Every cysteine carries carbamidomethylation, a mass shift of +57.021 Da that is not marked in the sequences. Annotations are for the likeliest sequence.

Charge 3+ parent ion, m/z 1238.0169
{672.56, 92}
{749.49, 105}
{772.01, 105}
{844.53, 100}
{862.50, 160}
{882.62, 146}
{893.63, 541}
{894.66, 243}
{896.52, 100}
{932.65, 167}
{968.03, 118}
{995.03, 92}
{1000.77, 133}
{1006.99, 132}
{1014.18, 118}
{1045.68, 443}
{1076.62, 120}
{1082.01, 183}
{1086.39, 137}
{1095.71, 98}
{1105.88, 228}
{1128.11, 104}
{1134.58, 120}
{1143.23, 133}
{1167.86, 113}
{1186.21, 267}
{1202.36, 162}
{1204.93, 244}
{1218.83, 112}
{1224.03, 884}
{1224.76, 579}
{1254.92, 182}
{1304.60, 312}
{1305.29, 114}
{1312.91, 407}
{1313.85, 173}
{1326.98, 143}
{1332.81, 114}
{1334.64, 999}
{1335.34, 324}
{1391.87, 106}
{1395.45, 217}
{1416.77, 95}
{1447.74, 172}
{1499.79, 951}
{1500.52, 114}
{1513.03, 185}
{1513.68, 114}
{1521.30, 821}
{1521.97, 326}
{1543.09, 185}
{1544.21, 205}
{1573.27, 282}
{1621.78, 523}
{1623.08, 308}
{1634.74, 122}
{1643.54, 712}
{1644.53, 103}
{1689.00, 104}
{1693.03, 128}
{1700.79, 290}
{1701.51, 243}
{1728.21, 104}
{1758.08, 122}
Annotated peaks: 893.63 -> y8; 1105.88 -> y10; 1204.93 -> y11; 1332.81 -> y12; 1543.09 -> y14; 1143.23 -> y20^2+; 1334.64 -> y24^2+; 1521.30 -> y27^2+; 1700.79 -> y30^2+; 672.56 -> b6; 882.62 -> b8; 1045.68 -> b9; 1254.92 -> b22^2+; 1304.60 -> b23^2+; 894.66 -> y8 13C; 1544.21 -> y14 13C
Ranked matches: {"LAQDPFPLYPGEVLEK[+43.0058]DITPLQVVLPNTALHLK": "unlikely, 25%"}
Observed mass: 3711.029 Da

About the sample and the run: The study covers Homo sapiens and Mus musculus. Recorded for this sample: method: CID, ion trap MS/MS peak list (MaxQuant). Protease for the digest: trypsin. Low-resolution MS/MS; allow 0.5 m/z on fragment masses.